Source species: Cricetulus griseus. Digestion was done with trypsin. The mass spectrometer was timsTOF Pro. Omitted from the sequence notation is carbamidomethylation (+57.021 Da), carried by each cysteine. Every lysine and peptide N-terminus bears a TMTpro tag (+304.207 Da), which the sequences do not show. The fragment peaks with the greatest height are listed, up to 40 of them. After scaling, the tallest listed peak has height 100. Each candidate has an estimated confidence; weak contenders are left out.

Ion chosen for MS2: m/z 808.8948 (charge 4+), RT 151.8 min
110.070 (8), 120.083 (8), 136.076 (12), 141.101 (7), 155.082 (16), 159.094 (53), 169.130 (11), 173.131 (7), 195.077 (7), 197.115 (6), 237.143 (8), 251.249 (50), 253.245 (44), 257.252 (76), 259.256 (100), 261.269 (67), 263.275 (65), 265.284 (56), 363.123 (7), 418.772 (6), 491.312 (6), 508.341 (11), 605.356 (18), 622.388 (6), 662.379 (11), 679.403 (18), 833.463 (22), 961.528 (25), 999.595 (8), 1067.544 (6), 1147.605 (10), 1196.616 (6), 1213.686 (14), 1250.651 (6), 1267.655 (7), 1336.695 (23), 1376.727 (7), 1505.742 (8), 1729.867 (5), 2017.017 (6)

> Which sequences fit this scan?
1. SVNLDQWTQEQIQCMQEMGNGK - 99%

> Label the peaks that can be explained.
159.094 is Imm-W, 961.528 is b6, 833.463 is b5, 605.356 is b3, 679.403 is y4, 662.379 is y4-NH3, 508.341 is y2, 1147.605 is b7, 1505.742 is b10, 1376.727 is b9, 622.388 is y3, 491.312 is b2, 1067.544 is y7, 1729.867 is b12-NH3

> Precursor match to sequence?
The calculated m/z equals 808.8975; accordingly, the error equals -3.3 ppm.

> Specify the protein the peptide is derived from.
Small ArfGAP 2 (Smap2, A0A8C2MPT7), residues 67 to 88.

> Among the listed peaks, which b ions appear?
b2, b3, b5, b6, b7, b9 and b10.

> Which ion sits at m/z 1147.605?
That peak, m/z 1147.605, is b7: the first 7 residues (SVNLDQW), charge 1+.